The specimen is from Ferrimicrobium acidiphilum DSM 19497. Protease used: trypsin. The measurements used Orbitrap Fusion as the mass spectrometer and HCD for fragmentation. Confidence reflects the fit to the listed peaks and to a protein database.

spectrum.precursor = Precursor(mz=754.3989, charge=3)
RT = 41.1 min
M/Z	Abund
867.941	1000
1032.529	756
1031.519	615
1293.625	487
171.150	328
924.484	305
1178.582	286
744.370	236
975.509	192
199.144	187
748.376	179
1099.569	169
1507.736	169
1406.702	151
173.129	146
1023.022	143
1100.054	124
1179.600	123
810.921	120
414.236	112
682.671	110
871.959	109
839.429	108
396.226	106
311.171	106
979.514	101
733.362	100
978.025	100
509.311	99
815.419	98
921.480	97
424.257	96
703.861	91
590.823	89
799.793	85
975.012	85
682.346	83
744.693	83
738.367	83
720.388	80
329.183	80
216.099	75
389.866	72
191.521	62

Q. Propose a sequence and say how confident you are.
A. VVNTLGGITIDFPTALKDHYS
P(correct): 99%

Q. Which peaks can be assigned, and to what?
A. 867.941 is y16++, 1032.529 is y9 isotope, 1031.519 is y9, 1293.625 is y11, 171.150 is a2, 924.484 is y17++, 1178.582 is y10, 744.370 is y6-H2O, 975.509 is y18++ isotope, 199.144 is b2, 1507.736 is y13, 1406.702 is y12, 1023.022 is y19-H2O++, 810.921 is y14++, 414.236 is b4, 839.429 is y15++, 396.226 is b4-H2O, 311.171 is int NTL-H2O, 509.311 is b5-H2O, 815.419 is y7-H2O, 703.861 is y12++, 975.012 is y18++, 329.183 is int NTL, 216.099 is int NT